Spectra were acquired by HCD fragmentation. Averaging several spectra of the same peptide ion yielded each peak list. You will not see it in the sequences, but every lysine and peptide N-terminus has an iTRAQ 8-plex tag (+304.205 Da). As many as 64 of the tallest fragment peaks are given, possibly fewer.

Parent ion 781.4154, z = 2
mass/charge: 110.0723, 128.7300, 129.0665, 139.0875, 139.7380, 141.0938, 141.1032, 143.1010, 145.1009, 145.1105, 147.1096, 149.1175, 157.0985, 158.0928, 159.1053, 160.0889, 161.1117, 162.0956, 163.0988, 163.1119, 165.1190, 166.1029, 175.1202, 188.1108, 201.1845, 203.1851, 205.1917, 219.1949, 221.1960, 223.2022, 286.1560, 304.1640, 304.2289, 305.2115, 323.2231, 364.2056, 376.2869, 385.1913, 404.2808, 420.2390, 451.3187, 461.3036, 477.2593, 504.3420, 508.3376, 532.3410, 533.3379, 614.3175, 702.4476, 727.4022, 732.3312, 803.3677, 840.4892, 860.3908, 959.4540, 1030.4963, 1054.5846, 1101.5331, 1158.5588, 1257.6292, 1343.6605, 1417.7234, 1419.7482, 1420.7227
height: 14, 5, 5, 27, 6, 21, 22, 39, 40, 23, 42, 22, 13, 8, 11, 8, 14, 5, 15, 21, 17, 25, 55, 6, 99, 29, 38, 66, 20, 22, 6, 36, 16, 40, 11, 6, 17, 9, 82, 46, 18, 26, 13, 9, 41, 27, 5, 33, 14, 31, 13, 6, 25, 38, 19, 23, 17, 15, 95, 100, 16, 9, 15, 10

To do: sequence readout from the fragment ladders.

The 2+ precursor at m/z 781.4154 corresponds to a neutral mass of 1560.816 Da.

y ions in order from the C-terminus, measured from water plus a proton (19.018):
y1 175.1202: +156.1024 = R
y2 304.1640: +129.0438 = E
y ion 732.3312: +428.1672 = a gap, not read here
y ion 803.3677: +71.0365 = A
y ion 860.3908: +57.0231 = G
y ion 959.4540: +99.0632 = V
y ion 1030.4963: +71.0423 = A
y ion 1101.5331: +71.0368 = A
y ion 1158.5588: +57.0257 = G
MH+ exceeds the last y ion by 403.26, corresponding to V with the terminal +304.21

Beginning at a proton (1.007), read the b ions from the N-terminus:
b1 404.2808: +403.2735 = V with the terminal +304.21
b2 461.3036: +57.0228 = G
b3 532.3410: +71.0374 = A
b5 702.4476: +170.1066 = a gap that could be A + V, or G + L/I

Together the steps give VGAAVGA(428.1672 Da)ER, with each open stretch written as its mass.

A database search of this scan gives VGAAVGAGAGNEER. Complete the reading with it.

428.1672 = GAGNE (calculated 428.166)
Calculated mass 1560.816 Da; observed 1560.816 Da.

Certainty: 99%
Ions assigned:
m/z 175.1202: y1 +R
m/z 304.1640: y2 +E
m/z 732.3312: y7
m/z 803.3677: y8 +A
m/z 860.3908: y9 +G
m/z 959.4540: y10 +V
m/z 1030.4963: y11 +A
m/z 1101.5331: y12 +A
m/z 1158.5588: y13 +G
m/z 404.2808: b1 +V
m/z 461.3036: b2 +G
m/z 532.3410: b3 +A
m/z 702.4476: b5 +AV
m/z 158.0928: y1-NH3
m/z 286.1560: y2-H2O
m/z 376.2869: a1
m/z 504.3420: a3
m/z 305.2115: whole tag
m/z 533.3379: b3 isotope